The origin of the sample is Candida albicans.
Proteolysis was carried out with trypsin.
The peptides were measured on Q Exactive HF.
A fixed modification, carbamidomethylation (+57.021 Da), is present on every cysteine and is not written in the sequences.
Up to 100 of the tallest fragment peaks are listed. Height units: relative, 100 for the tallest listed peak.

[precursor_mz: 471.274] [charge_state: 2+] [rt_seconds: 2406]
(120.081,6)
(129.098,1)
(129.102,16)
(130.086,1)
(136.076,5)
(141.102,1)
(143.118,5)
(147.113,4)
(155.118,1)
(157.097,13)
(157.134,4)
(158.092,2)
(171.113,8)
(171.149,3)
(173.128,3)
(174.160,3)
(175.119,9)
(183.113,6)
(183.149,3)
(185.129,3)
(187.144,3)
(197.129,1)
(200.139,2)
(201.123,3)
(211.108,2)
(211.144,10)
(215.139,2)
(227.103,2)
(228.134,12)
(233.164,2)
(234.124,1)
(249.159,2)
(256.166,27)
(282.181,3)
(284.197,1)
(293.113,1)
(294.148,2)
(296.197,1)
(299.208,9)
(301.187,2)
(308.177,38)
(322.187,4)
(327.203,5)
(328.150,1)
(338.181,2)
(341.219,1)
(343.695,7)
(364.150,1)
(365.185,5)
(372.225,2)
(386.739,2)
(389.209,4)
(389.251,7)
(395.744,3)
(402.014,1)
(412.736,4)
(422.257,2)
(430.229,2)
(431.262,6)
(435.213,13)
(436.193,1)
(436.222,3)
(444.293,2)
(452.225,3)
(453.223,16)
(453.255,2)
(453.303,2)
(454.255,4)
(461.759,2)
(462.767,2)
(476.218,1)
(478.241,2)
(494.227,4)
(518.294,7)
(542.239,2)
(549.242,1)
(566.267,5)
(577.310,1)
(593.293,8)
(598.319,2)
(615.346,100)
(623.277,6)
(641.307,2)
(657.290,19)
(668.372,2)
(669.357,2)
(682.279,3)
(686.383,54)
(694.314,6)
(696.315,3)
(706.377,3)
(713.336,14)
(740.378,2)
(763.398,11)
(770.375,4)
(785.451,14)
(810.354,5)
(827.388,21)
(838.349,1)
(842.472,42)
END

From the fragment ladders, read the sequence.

The precursor is at m/z 471.274, its charge is 2+, and its neutral mass is 940.533 Da.

y-ion series, C-terminus onward, starting at 19.018 (water plus a proton):
y1 175.119: +156.101 = R
y3 389.251: +214.132 = tentatively L/I + T, order unknown
y4 518.294: +129.043 = E
y5 615.346: +97.052 = P
y6 686.383: +71.037 = A
y7 785.451: +99.068 = V
y8 842.472: +57.021 = G
Remaining mass between the last y ion and MH+: 99.07 = V

b ions: N-terminus first, starting mass one proton (1.007):
b ion 157.097: +156.090 = tentatively R, or G + V, order unknown
b ion 256.166: +99.069 = V
b ion 327.203: +71.037 = A

Sequence with mass gaps: VGVAPE[gap 214.132]R.

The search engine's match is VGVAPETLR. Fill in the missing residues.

Gap 214.132 -> TL (214.132)
The peptide's calculated mass is 940.534 Da.

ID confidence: 0.99
Fragment assignments:
- y1 +R, 175.119
- y3 +TL, 389.251
- y4 +E, 518.294
- y5 +P, 615.346
- y5 2+, 308.177
- y6 +A, 686.383
- y6 2+, 343.695
- y7 +V, 785.451
- y8 +G, 842.472
- b2 +VG, 157.097
- b3 +V, 256.166
- b4 +A, 327.203
- y1-NH3, 158.092
- y3-NH3, 372.225
- y5-NH3, 598.319
- y6-H2O, 668.372
- y6-NH3, 669.357
- y8-H2O 2+, 412.736
- a2, 129.102
- a4, 299.208
- int. VA-CO, 143.118
- int. VA, 171.113
- int. TL-CO, 187.144
- int. TL-H2O, 197.129
- int. TL, 215.139
- int. PE, 227.103
- int. GVA, 228.134
- int. PET, 328.150